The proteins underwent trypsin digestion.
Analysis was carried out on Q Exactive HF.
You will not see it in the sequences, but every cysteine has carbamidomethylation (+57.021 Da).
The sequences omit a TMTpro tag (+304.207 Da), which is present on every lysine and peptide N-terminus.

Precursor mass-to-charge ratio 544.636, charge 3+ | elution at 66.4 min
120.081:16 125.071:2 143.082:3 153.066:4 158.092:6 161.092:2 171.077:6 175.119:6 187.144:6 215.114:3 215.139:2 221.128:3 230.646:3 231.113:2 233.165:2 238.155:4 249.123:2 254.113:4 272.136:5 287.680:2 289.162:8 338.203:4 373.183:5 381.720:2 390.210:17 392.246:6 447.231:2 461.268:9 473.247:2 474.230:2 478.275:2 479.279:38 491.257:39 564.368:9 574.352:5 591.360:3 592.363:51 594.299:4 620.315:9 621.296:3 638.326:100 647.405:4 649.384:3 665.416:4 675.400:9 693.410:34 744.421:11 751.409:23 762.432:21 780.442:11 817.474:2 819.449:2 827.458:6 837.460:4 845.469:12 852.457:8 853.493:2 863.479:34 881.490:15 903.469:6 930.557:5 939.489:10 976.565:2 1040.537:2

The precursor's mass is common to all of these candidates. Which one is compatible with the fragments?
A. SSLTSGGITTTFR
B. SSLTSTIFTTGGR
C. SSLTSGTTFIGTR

B fits best. b and y ions matched in the spectrum: 10 for A, 15 for B and 10 for C.

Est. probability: 99%
Peak annotations:
immonium F	120.081
y1-NH3	158.092
y1	175.119
int(LT-CO)	187.144
y2-NH3	215.114
int(LT)	215.139
int(FT-CO)	221.128
int(FT-H2O)	231.113
int(FT)	249.123
y3-NH3	272.136
y3	289.162
y4-NH3	373.183
y4	390.210
b1	392.246
b2-H2O	461.268
y5-H2O	473.247
y5-NH3	474.230
b2	479.279
y5	491.257
a3	564.368
b3-H2O	574.352
b3	592.363
y6-H2O	620.315
y6-NH3	621.296
y6	638.326
a4	665.416
b4-H2O	675.400
b4	693.410
y7	751.409
b5-H2O	762.432
b5	780.442
y8	852.457
a6	853.493
b6-H2O	863.479
b6	881.490
y9	939.489
b7-H2O	976.565
y10	1040.537